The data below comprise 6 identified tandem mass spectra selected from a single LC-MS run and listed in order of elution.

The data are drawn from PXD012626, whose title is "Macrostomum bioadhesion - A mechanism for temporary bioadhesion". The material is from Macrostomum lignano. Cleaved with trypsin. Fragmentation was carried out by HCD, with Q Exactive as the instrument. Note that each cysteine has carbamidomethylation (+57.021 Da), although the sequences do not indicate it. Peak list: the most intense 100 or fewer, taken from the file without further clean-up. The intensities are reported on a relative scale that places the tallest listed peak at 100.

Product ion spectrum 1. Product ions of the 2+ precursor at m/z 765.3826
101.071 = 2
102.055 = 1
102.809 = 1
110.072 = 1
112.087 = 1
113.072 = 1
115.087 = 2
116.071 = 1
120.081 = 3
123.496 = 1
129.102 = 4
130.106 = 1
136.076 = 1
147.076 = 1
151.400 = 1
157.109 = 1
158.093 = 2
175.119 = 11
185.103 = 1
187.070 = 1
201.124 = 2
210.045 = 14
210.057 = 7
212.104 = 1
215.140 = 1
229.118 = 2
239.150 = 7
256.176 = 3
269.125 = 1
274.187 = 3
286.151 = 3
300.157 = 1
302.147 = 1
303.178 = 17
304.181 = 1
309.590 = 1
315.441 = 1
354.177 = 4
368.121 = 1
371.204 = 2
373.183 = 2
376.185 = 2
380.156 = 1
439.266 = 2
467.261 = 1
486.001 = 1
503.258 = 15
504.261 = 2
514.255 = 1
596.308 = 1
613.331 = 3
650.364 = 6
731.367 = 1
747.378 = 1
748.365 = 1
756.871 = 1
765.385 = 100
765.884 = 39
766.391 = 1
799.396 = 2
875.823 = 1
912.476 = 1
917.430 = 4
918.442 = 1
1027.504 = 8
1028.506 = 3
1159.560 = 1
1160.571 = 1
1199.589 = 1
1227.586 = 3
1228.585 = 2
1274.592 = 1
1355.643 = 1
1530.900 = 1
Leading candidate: VRDLEGELDAEQR (prob. 99%)
Intensity explained: 79%
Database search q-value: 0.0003
Ion assignments:
175.119	y1
303.178	y2
503.258	y4
731.367	y6
917.430	y8
1159.560	y10
1274.592	y11
256.176	b2
371.204	b3
613.331	b5
799.396	b7
912.476	b8
1027.504	b9
514.255	b9++
1227.586	b11
1355.643	b12
157.109	y1-H2O
158.093	y1-NH3
286.151	y2-NH3
239.150	b2-NH3
354.177	b3-NH3
467.261	b4-NH3
596.308	b5-NH3
1199.589	a11
756.871	prec-NH3++
765.385	prec++
187.070	internal EG
201.124	internal DL-CO
229.118	internal DL
300.157	internal LEG
101.071	Imm-Q
102.055	Imm-E
112.087	Imm-R-NH3
304.181	y2 isotope
504.261	y4 isotope
765.884	prec++ isotope
766.391	prec++ 2nd isotope
1028.506	b9 isotope
1160.571	y10 isotope
1228.585	b11 isotope

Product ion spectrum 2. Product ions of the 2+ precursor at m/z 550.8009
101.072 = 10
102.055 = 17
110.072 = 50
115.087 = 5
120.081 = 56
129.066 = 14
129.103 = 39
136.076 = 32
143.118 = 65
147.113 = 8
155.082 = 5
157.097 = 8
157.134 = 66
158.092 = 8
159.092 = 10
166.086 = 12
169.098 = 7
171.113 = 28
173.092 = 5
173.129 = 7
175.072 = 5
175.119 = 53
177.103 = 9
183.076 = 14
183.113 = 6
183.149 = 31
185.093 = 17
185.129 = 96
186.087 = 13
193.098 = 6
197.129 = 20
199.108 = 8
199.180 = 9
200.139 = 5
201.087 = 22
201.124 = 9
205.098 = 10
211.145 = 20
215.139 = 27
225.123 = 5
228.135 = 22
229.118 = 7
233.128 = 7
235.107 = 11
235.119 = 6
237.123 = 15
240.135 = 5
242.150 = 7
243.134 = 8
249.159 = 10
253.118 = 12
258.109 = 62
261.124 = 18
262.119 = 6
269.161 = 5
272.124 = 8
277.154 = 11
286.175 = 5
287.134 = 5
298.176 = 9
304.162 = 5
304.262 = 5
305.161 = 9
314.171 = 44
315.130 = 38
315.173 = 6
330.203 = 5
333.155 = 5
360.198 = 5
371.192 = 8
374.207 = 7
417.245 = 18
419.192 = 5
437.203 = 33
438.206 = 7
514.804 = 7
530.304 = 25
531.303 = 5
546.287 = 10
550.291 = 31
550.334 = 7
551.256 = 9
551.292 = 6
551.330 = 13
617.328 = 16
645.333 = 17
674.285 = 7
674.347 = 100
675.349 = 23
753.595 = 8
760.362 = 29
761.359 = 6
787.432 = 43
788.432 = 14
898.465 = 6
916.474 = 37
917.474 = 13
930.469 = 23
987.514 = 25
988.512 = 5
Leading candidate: LAEIGAELER (prob. 99%)
Intensity explained: 39%
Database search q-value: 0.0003
Ion assignments:
175.119	y1
304.162	y2
417.245	y3
546.287	y4
617.328	y5
674.347	y6
787.432	y7
916.474	y8
987.514	y9
185.129	b2
314.171	b3
158.092	y1-NH3
287.134	y2-NH3
898.465	y8-H2O
157.134	a2
286.175	a3
242.150	internal IGA
258.109	internal GAE
371.192	internal AEIG
102.055	Imm-E
315.173	b3 isotope
675.349	y6 isotope
788.432	y7 isotope
917.474	y8 isotope
988.512	y9 isotope

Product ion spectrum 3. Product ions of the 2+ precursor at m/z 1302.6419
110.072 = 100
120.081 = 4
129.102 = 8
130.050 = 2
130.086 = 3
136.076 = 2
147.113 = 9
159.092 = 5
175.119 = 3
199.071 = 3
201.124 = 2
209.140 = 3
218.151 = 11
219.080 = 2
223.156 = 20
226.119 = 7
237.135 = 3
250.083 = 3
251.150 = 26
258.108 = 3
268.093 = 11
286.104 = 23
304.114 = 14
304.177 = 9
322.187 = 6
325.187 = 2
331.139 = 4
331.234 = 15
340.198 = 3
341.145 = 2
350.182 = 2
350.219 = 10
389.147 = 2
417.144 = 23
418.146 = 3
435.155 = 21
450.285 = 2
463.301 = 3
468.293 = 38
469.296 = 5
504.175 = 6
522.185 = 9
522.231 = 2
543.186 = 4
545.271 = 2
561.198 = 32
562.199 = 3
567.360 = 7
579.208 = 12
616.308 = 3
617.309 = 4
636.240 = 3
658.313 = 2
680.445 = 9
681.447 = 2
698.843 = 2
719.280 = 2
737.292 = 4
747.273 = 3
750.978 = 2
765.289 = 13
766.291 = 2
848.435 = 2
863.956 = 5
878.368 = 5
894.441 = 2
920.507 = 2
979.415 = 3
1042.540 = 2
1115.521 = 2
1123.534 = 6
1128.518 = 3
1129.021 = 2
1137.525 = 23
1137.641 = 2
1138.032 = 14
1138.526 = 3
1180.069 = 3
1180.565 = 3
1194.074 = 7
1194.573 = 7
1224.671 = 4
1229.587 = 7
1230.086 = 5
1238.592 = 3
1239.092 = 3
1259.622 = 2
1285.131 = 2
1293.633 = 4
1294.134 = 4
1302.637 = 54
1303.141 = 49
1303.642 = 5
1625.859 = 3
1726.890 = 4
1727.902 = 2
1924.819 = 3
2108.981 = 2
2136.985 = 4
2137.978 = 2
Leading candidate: [+42.0106]-SSSMSGWLTSSNISGREDLVHIAK (prob. 99%)
Intensity explained: 86%
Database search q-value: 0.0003
Ion assignments:
147.113	y1
218.151	y2
331.234	y3
468.293	y4
567.360	y5
680.445	y6
1137.641	y10
1224.671	y11
1625.859	y15
1726.890	y16
863.956	y16++
920.507	y17++
130.050	b1
304.114	b3
435.155	b4
522.185	b5
579.208	b6
765.289	b7
878.368	b8
979.415	b9
1924.819	b18
2136.985	b20
1137.525	b21++
1194.074	b22++
1229.587	b23++
129.102	y1-H2O
130.086	y1-NH3
201.124	y2-NH3
450.285	y4-H2O
199.071	b2-H2O
286.104	b3-H2O
417.144	b4-H2O
504.175	b5-H2O
561.198	b6-H2O
747.273	b7-H2O
1128.518	b21-H2O++
737.292	a7
2108.981	a20
1293.633	prec-H2O++
1302.637	prec++
209.140	internal VH-CO
219.080	internal SM
223.156	internal HI-CO
237.135	internal VH
251.150	internal HI
322.187	internal HIA
331.139	internal SGW
350.219	internal LVH
463.301	internal LVHI
110.072	Imm-H
159.092	Imm-W
418.146	b4-H2O isotope
469.296	y4 isotope
562.199	b6-H2O isotope
681.447	y6 isotope
766.291	b7 isotope
1129.021	b21-H2O++ isotope
1138.032	b21++ isotope
1138.526	b21++ 2nd isotope
1194.573	b22++ isotope
1230.086	b23++ isotope
1294.134	prec-H2O++ isotope
1303.141	prec++ isotope
1303.642	prec++ 2nd isotope
1727.902	y16 isotope
2137.978	b20 isotope

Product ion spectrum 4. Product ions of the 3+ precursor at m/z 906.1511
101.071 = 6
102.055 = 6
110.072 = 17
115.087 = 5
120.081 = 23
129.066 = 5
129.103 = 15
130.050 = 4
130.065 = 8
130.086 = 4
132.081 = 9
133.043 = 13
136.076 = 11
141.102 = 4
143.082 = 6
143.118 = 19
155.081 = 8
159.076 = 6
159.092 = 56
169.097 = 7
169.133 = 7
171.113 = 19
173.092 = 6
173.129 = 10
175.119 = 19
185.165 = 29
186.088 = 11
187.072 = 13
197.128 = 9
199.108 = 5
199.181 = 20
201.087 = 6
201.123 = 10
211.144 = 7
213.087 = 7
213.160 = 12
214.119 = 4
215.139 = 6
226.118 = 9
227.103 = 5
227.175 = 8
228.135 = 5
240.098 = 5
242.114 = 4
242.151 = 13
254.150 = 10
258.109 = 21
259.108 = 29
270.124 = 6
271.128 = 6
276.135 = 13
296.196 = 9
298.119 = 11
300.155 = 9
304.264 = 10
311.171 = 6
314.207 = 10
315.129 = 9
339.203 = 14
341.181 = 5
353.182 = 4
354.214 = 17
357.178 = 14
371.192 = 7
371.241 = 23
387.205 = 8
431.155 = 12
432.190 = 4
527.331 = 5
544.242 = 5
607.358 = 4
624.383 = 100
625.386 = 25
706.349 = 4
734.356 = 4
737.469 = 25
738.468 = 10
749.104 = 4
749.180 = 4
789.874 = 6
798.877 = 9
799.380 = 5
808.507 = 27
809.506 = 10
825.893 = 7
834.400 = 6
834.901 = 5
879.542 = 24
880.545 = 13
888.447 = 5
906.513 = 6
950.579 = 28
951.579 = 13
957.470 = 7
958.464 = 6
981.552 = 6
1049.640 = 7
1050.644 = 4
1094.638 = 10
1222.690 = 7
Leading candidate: VLTVEDHYPEGGLGEAVAAALPGVPVR (prob. 99%)
Intensity explained: 52%
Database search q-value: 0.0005
Ion assignments:
175.119	y1
371.241	y3
527.331	y5
624.383	y6
737.469	y7
808.507	y8
879.542	y9
950.579	y10
1049.640	y11
213.160	b2
314.207	b3
957.470	b8
734.356	b14++
798.877	b15++
834.400	b16++
354.214	y3-NH3
607.358	y6-NH3
296.196	b3-H2O
789.874	b15-H2O++
185.165	a2
214.119	internal AAA
228.135	internal GGL
240.098	internal GEA-H2O
242.151	internal AVA
254.150	internal PGV
258.109	internal GEA
300.155	internal LGE
339.203	internal ALPG
357.178	internal EGGL
371.192	internal LGEA
102.055	Imm-E
110.072	Imm-H
136.076	Imm-Y
625.386	y6 isotope
738.468	y7 isotope
799.380	b15++ isotope
809.506	y8 isotope
834.901	b16++ isotope
880.545	y9 isotope
951.579	y10 isotope
1050.644	y11 isotope

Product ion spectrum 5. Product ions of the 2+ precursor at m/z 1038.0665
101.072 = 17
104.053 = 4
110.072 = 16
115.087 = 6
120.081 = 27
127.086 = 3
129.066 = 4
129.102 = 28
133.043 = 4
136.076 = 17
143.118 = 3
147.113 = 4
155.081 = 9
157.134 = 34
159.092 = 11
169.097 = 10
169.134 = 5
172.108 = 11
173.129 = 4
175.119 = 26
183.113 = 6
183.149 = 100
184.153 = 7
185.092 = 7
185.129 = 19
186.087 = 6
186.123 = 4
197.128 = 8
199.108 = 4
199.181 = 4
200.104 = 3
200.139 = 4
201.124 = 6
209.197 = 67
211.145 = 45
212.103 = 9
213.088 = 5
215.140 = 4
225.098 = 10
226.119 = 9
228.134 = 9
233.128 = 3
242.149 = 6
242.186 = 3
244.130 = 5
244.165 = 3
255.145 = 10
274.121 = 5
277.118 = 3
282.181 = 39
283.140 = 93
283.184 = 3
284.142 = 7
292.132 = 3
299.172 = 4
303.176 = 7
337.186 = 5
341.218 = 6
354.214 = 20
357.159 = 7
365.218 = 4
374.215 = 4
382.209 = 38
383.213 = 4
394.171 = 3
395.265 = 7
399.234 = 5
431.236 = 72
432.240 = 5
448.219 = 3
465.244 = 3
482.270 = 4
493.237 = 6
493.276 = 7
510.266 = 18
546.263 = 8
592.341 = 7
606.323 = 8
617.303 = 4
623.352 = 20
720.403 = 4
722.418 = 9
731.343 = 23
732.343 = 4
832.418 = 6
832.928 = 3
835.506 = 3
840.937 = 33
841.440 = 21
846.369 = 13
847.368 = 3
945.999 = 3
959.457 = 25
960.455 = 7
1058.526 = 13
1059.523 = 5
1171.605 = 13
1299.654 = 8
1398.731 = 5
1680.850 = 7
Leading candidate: AIPLPGQVQLVLDNADGAQR (prob. 99%)
Intensity explained: 51%
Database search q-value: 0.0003
Ion assignments:
175.119	y1
303.176	y2
374.215	y3
431.236	y4
546.263	y5
617.303	y6
731.343	y7
846.369	y8
959.457	y9
1058.526	y10
1171.605	y11
1299.654	y12
1398.731	y13
1680.850	y16
840.937	y16++
945.999	y18++
185.129	b2
282.181	b3
395.265	b4
832.418	y16-NH3++
157.134	a2
283.140	internal PGQ
341.218	internal VQL
365.218	internal PLPG
382.209	internal PGQV
493.276	internal PLPGQ
510.266	internal PGQVQ
592.341	internal PLPGQV
623.352	internal PGQVQL
101.072	Imm-Q
283.184	b3 isotope
284.142	internal PGQ isotope
383.213	internal PGQV isotope
432.240	y4 isotope
732.343	y7 isotope
841.440	y16++ isotope
847.368	y8 isotope
960.455	y9 isotope
1059.523	y10 isotope

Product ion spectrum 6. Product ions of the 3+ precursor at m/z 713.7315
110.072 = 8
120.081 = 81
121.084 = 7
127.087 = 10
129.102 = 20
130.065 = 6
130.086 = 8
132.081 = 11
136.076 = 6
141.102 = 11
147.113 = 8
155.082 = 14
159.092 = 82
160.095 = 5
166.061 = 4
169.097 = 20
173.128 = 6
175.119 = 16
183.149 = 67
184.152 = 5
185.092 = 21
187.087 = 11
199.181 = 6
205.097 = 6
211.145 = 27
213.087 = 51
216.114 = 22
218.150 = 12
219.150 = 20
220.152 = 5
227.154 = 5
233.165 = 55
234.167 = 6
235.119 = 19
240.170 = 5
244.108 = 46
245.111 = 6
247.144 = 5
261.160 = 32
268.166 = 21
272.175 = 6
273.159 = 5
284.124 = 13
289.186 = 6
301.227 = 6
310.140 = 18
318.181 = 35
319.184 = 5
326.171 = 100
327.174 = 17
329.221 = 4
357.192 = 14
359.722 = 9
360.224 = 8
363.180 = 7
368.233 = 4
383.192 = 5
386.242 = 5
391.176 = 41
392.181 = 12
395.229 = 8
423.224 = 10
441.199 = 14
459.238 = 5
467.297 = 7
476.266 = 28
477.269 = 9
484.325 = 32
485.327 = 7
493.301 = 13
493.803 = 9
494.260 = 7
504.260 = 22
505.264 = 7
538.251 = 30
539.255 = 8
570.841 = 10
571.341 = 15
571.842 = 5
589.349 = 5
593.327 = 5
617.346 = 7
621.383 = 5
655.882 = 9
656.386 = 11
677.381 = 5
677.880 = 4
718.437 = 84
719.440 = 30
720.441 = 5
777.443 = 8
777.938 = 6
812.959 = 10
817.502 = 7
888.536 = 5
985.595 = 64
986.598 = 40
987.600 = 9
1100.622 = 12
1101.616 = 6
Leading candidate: IFGWLPDPIDPAVPHPIVR (prob. 99%)
Intensity explained: 65%
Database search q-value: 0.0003
Ion assignments:
175.119	y1
484.325	y4
621.383	y5
718.437	y6
359.722	y6++
817.502	y7
888.536	y8
985.595	y9
493.301	y9++
1100.622	y10
655.882	y12++
261.160	b2
318.181	b3
504.260	b4
617.346	b5
467.297	y4-NH3
233.165	a2
476.266	a4
589.349	a5
268.166	internal PAV
284.124	internal DPA
310.140	internal PDP
326.171	internal LPD
357.192	internal GWL
383.192	internal DPAV
391.176	internal FGW
423.224	internal LPDP
441.199	internal DPID
494.260	internal PIDPA
538.251	internal PDPID
593.327	internal PIDPAV
110.072	Imm-H
120.081	Imm-F
159.092	Imm-W
121.084	Imm-F isotope
160.095	Imm-W isotope
234.167	a2 isotope
319.184	b3 isotope
327.174	internal LPD isotope
360.224	y6++ isotope
392.181	internal FGW isotope
477.269	a4 isotope
485.327	y4 isotope
493.803	y9++ isotope
505.264	b4 isotope
539.255	internal PDPID isotope
656.386	y12++ isotope
719.440	y6 isotope
720.441	y6 2nd isotope
986.598	y9 isotope
987.600	y9 2nd isotope
1101.616	y10 isotope